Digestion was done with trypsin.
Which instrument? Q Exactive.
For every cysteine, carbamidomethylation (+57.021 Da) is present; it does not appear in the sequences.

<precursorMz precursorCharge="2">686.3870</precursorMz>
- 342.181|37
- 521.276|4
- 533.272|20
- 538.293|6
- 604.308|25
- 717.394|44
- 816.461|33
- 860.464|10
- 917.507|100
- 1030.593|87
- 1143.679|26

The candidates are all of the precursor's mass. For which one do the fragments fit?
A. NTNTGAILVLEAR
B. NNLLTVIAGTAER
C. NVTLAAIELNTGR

Best fit: B
Matched b and y ion counts: 0 for A, 8 for B and 0 for C.

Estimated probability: 99%
Annotated peaks:
| m/z | ion |
|---|---|
| 342.181 | b3 |
| 533.272 | y5 |
| 604.308 | y6 |
| 717.394 | y7 |
| 816.461 | y8 |
| 917.507 | y9 |
| 1030.593 | y10 |
| 1143.679 | y11 |